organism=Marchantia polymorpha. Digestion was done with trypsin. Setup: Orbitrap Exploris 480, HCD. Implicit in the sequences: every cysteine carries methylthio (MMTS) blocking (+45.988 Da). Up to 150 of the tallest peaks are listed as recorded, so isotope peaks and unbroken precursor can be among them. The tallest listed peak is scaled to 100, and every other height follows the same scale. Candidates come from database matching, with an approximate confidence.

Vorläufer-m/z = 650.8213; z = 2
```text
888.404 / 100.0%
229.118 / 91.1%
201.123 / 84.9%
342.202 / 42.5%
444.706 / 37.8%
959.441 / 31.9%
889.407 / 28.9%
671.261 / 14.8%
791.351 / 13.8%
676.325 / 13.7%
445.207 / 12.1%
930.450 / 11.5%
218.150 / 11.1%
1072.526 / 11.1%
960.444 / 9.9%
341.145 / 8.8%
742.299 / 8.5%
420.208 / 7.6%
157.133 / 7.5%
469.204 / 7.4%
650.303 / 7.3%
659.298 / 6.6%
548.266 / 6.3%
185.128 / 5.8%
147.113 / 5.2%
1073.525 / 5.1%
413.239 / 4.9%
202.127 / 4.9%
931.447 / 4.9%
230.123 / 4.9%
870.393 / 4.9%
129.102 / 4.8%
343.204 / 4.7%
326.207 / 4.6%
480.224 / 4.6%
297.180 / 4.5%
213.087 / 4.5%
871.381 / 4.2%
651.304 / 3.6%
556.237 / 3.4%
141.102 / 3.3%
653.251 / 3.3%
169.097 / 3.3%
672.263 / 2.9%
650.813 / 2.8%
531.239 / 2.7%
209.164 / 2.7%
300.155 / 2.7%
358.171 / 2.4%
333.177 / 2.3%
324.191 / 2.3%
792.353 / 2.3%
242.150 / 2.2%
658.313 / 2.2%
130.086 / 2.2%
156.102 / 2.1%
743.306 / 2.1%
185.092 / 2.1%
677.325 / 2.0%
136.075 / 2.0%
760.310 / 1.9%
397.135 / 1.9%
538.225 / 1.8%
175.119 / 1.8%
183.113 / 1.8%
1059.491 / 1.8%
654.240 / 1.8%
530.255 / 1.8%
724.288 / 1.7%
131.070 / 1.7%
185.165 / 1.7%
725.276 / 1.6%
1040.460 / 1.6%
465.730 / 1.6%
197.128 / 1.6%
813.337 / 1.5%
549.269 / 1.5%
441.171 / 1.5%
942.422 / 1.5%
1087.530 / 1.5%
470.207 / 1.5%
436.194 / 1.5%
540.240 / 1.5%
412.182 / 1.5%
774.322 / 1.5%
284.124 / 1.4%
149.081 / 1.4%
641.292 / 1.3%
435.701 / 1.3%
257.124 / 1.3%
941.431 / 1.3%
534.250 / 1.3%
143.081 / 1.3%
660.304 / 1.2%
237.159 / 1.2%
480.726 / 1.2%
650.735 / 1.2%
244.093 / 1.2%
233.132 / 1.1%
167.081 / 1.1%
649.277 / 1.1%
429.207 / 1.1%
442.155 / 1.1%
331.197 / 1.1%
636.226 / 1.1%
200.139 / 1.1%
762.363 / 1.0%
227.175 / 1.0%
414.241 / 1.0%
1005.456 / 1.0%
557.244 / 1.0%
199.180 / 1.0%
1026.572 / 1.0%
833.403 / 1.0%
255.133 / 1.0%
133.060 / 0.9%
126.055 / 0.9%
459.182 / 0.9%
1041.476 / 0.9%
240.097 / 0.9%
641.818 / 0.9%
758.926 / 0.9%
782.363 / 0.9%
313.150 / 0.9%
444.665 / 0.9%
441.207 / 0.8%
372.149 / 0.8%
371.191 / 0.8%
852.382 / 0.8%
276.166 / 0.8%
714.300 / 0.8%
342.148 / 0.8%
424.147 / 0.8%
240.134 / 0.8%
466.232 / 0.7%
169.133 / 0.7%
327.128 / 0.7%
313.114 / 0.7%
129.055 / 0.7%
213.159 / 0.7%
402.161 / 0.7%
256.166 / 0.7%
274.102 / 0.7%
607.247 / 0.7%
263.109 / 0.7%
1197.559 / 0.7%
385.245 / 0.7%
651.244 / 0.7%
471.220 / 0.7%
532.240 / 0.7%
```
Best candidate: DILAPDQQSDAK
Match probability: 0.99
Other contenders: none
Theoretical neutral mass: 1299.6307 Da
Precursor error: -2.0 ppm
Share of listed intensity explained: 83%
Protein: Protein transport protein SEC23 (AXG93_3719s1380, A0A176VM71)
Neutral mass: 1299.628 Da
Fragment ions: 129.10 is y1-18 | 130.09 is y1-17 | 141.10 is int(AP-28) | 147.11 is y1 | 157.13 is int(LA-28) | 169.10 is int(AP) | 185.09 is int(PD-28) | 185.13 is int(LA) | 199.18 is int(IL-28) | 200.14 is y2-18 | 201.12 is a2 | 202.13 is a2 13C | 213.09 is int(PD) | 218.15 is y2 | 227.18 is int(IL) | 229.12 is b2 | 230.12 is b2 13C | 244.09 is int(DQ) | 257.12 is int(QQ) | 274.10 is int(SDA) | 284.12 is int(APD) | 324.19 is b3-18 | 333.18 is y3 | 341.15 is int(PDQ) | 342.15 is int(PDQ) 13C | 342.20 is b3 | 343.20 is b3 13C | 372.15 is int(DQQ) | 385.25 is a4 | 402.16 is int(QSDA) | 412.18 is int(APDQ) | 413.24 is b4 | 414.24 is b4 13C | 420.21 is y4 | 435.70 is y8-18^2 | 436.19 is y8-17^2 | 444.71 is y8^2 | 445.21 is y8^2 13C | 459.18 is int(DQQS) | 469.20 is int(PDQQ) | 470.21 is int(PDQQ) 13C | 471.22 is y9-18^2 | 480.22 is y9^2 | 480.73 is y9^2 13C | 530.26 is y5-18 | 531.24 is y5-17 | 532.24 is y5-17 13C | 548.27 is y5 | 549.27 is y5 13C | 556.24 is int(PDQQS) | 557.24 is int(PDQQS) 13C | 641.82 is prec-18^2 | 658.31 is y6-18 | 659.30 is y6-17 | 660.30 is y6-17 13C | 671.26 is int(PDQQSD) | 672.26 is int(PDQQSD) 13C | 676.33 is y6 | 677.33 is y6 13C | 774.32 is y7-17 | 791.35 is y7 | 792.35 is y7 13C | 870.39 is y8-18 | 871.38 is y8-17 | 888.40 is y8 | 889.41 is y8 13C | 941.43 is y9-18 | 942.42 is y9-17 | 959.44 is y9 | 960.44 is y9 13C | 1072.53 is y10 | 1073.53 is y10 13C